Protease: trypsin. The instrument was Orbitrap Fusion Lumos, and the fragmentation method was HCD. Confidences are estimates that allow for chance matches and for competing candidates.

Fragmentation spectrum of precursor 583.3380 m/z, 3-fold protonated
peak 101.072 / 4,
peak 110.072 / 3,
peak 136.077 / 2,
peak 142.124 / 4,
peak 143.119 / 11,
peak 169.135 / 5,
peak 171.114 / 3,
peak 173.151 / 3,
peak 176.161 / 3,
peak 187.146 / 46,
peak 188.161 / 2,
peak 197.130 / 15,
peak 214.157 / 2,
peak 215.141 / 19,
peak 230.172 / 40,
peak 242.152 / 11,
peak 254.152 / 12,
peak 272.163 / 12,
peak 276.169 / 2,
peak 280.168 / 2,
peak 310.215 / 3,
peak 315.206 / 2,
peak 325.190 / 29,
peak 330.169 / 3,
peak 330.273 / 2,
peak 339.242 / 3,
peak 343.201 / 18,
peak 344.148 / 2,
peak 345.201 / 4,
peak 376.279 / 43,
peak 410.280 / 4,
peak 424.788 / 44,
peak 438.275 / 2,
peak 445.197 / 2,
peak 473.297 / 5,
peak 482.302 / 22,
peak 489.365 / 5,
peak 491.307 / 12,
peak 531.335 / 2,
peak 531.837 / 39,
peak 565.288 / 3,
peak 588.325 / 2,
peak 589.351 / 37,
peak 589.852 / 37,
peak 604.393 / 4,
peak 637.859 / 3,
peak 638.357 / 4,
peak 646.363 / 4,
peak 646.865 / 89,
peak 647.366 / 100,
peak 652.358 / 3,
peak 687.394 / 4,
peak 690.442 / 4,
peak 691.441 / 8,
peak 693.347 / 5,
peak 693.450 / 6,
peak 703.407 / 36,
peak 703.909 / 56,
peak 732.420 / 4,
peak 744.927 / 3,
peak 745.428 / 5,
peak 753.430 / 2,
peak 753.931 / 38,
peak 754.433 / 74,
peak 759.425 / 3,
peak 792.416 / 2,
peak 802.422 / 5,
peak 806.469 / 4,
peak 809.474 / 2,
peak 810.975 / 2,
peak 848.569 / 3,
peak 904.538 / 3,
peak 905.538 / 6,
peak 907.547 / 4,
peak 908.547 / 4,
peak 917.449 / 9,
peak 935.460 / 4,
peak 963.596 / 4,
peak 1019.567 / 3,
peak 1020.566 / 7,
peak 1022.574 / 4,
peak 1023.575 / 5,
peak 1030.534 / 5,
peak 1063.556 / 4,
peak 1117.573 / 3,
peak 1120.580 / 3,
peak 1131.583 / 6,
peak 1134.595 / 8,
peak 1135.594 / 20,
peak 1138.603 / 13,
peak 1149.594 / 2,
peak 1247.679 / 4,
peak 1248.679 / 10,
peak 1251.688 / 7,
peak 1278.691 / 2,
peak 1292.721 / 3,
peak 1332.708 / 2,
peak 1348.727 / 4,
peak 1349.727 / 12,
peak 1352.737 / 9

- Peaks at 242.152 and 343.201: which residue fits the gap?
  The difference is 101.049, which corresponds to threonine (T), residue mass 101.048.

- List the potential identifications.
  AGITIDDVDK[TMT6plex]DK[TMT6plex]
Confidence in the match: secure, 99%

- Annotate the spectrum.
  647.366 y7++ 13C; 646.865 y7++; 703.909 y8++ 13C; 424.788 y3++; 376.279 y1; 230.172 whole tag; 531.837 y5++; 753.931 y9++; 589.852 y6++ 13C; 589.351 y6++; 703.407 y8++; 325.190 b4-H2O; 482.302 y4++; 343.201 b4; 272.163 int GIT; 491.307 y2; 254.152 int GIT-H2O; 242.152 b3; 473.297 y2-H2O; 638.357 y7-NH3++; 687.394 int DVDK[TMT6plex]; 963.596 y4; 101.072 a2; 637.859 y7-H2O++; 1292.721 y7; 848.569 y3; 330.169 int TID; 744.927 y9-H2O++; 214.157 a3; 344.148 int IDD; 438.275 b5-H2O; 445.197 int TIDD; 315.206 a4; 588.325 int DK[TMT6plex]D

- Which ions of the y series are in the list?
  y1, y2, y3, y4, y5, y6, y7, y8 and y9.

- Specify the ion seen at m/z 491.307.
  m/z 491.307 is labelled y2, which refers to the last 2 residues (DK), charge 1+.